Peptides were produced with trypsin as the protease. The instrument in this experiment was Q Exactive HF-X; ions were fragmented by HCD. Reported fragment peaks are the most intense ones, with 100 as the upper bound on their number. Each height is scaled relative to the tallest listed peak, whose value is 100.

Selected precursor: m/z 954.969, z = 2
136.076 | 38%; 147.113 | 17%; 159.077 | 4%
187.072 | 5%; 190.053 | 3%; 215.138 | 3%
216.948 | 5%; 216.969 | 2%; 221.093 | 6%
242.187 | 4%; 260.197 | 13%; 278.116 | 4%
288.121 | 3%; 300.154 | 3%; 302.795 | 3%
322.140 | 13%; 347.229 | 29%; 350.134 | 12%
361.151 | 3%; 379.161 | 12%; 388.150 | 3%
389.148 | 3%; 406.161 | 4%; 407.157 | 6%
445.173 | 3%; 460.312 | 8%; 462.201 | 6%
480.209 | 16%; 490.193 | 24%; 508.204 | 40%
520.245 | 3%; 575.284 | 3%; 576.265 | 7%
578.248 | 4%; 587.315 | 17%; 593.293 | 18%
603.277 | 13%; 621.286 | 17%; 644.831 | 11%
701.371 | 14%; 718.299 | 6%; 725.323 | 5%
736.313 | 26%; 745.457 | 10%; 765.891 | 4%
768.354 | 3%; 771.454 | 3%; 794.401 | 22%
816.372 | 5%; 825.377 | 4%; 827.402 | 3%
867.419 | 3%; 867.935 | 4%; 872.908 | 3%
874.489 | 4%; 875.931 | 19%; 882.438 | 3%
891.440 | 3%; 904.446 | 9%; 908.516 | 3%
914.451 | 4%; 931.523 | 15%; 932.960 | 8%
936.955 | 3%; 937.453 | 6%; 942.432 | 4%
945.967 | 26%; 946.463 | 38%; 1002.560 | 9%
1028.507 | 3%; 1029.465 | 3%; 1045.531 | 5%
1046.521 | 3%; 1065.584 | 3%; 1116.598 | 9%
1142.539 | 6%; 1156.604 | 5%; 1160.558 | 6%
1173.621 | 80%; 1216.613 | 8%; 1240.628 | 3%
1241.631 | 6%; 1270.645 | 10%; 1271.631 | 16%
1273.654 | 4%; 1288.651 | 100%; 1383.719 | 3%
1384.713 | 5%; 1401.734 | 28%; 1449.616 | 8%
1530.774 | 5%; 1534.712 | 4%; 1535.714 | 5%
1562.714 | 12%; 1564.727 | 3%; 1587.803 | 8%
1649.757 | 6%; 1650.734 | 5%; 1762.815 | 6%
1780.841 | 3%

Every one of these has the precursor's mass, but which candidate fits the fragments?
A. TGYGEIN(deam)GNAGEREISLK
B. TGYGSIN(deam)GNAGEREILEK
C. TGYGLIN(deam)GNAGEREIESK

Pick A, TGYGEIN(deam)GNAGEREISLK. Matched b and y ions per candidate: 33 for A, 11 for B and 11 for C.

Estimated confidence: 99%
Fragment annotation: 1288.651 y12; 1173.621 y11; 508.204 b5; 946.463 p-NH3^2; 136.076 Y immonium; 347.229 y3; 1401.734 y13; 736.313 b7; 945.967 p-H2O^2; 490.193 b5-H2O; 794.401 y15^2; 875.931 y16^2; 593.293 a6; 147.113 y1; 587.315 y11^2; 621.286 b6; 480.209 a5; 1271.631 y12-NH3; 931.523 y8; 701.371 y13^2; 260.197 y2; 322.140 b3; 603.277 b6-H2O; 350.134 YGE internal; 379.161 b4; 1562.714 b15; 644.831 y12^2; 745.457 y6; 1270.645 y12-H2O; 904.446 y17^2; 1002.560 y9; 1116.598 y10; 460.312 y4; 1587.803 y15; 1449.616 b14; 407.157 GYGE internal; 1762.815 b17; 718.299 b7-H2O; 1649.757 b16; 221.093 GY internal; 1530.774 y14; 187.072 GE internal; 725.323 b14^2; 1535.714 a15 iso1; 1156.604 y11-NH3; 1384.713 y13-NH3; 816.372 b16-H2O^2; 825.377 b16^2; 765.891 y14^2; 242.187 y2-H2O; 874.489 y7; 1534.712 a15; 159.077 b2; 1383.719 y13-H2O; 300.154 GEI internal; 361.151 b4-H2O; 872.908 b17-H2O^2; 867.419 y16-NH3^2